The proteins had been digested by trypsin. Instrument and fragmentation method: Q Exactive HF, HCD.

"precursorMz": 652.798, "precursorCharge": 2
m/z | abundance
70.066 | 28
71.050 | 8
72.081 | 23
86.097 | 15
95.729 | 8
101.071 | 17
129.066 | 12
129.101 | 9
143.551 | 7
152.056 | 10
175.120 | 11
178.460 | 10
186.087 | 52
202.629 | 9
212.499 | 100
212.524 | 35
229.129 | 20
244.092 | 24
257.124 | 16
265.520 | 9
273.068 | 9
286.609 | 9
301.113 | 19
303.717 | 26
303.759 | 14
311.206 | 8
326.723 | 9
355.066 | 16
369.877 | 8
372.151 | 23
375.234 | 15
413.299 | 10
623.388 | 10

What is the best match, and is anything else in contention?
AGGADPEM(+15.99)NASLR
Conf.: almost certain

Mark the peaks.
175.120 y1; 375.234 y3; 129.066 b2; 186.087 b3; 257.124 b4; 372.151 b5; 101.071 a2; 229.129 a4; 244.092 GAD internal; 301.113 GGAD internal; 70.066 Imm-P; 86.097 Imm-L/I

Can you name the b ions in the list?
b2, b3, b4 and b5.